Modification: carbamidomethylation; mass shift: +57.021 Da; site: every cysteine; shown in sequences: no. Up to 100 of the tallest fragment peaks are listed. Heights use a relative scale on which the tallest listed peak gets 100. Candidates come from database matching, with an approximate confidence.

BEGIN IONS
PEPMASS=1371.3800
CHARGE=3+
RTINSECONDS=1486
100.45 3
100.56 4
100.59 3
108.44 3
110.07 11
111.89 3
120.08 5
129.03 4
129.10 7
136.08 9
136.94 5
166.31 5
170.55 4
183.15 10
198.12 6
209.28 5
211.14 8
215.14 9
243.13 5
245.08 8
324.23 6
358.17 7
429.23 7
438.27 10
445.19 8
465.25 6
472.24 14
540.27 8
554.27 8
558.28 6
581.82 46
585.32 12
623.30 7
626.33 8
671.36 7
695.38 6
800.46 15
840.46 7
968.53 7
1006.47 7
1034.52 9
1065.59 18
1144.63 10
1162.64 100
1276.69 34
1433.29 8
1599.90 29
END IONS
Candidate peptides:
#1 LTVDELTGGNFTITNGGVFGSLMSTPIINPPQAAILGMHK | probable, 90%
Modifications: none
Molecular formula: C183H295N47O56S2
Theoretical neutral mass: 4111.1122 Da
Explained intensity: 78%
Source protein: Dihydrolipoyllysine-residue succinyltransferase component of 2-oxoglutarate dehydrogenase complex (VC_2086, Q9KQB4)
Species: Vibrio cholerae
Precursor neutral mass: 4111.118 Da
Order not shown by the fragments: L1-T2, V3-D4, T7-T25, P26-I27, A33-I35, G37-K40
Ions assigned: {"y11": 1162.64, "y11++": 581.82, "y12": 1276.69, "y15": 1599.90, "y10": 1065.59, "y15++": 800.46, "y4": 472.24, "y5": 585.32, "H immonium": 110.07, "internal-PIIN": 438.27, "internal-PI-CO": 183.15, "b2": 215.14, "internal-TVDE": 445.19, "internal-DE": 245.08, "internal-PI": 211.14, "b5-H2O": 540.27, "y9": 968.53, "b6": 671.36, "b4": 429.23, "y8": 840.46, "y1-H2O": 129.10, "b5": 558.28, "internal-PPQAA": 465.25, "y13++": 695.38, "internal-PII": 324.23, "internal-EL": 243.13, "F immonium": 120.08}

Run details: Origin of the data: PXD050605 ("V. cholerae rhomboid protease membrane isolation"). Species sampled: Vibrio cholerae O1 biovar El Tor str. N16961. Proteolytic enzyme: trypsin. Tandem mass spectra were obtained on Orbitrap Fusion Lumos.